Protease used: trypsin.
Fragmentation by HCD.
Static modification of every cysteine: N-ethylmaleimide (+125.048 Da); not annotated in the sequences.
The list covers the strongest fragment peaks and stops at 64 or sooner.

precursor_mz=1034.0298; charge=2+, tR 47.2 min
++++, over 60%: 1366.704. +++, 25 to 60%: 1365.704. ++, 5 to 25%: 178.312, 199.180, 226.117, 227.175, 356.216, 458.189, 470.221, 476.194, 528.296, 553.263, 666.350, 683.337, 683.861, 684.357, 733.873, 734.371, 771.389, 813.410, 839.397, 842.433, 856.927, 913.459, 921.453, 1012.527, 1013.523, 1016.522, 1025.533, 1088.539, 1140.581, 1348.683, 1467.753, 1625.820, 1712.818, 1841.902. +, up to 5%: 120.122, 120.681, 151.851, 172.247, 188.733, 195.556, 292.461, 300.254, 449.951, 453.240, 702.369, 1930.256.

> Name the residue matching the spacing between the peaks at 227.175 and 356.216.
Gap 129.041: glutamate (E), residue mass 129.043.

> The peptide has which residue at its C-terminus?
Lysine (K)

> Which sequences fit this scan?
IIESGTTPQQVAANEHLMK (confidence 99%)

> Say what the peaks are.
528.296,y4
771.389,y6 +NE
842.433,y7 +A
913.459,y8 +A
1012.527,y9 +V
1140.581,y10 +Q
1365.704,y12 +PQ
733.873,y13²⁺ +T
227.175,b2 +II
356.216,b3 +E
702.369,b7
1348.683,y12-NH3
684.357,b7-H2O
199.180,a2
1025.533,precursor-NH3²⁺
734.371,y13²⁺ isotope
1013.523,y9 isotope

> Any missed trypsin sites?
None.

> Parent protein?
BY PROTMAP: gi|342319758|gb|EGU11705.1| putative Importin-alpha export receptor [Rhodotorula glutinis ATCC 204091] (FGENESH: predicted gene_6.484, A0A0K3CKF9, Rhodotorula toruloides), residues 600 to 618 (shared; other genes: 3).

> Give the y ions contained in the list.
y4, y6, y7, y8, y9, y10, y12 and y13.